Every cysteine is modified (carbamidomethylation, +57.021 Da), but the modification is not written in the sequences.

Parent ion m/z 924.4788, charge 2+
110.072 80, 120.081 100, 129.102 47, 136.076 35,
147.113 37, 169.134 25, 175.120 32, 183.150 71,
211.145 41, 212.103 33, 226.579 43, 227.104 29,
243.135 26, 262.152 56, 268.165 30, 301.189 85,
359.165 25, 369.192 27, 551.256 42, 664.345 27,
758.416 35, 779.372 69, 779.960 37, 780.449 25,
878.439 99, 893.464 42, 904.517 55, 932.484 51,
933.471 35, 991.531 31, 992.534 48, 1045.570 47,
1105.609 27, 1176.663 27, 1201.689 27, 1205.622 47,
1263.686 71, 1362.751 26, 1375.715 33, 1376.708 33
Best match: FDPLGLADDPVTFAELK
Confidence: 0.80
Next best: nothing close
Neutral mass: 1846.943 Da
Explained peaks: imm F = 120.081, y_1-H2O = 129.102, y_1 = 147.113, y_8 = 904.517, y_11 = 1205.622, y_13 = 1375.715, y_13 isotope = 1376.708

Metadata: The sample is from Arabidopsis thaliana. The sample: strain: Col-0; genotype: wild type; treatment: 15N metabolic labelling. Digested with trypsin. Fragmentation by HCD; spectra measured on Orbitrap Exploris 240.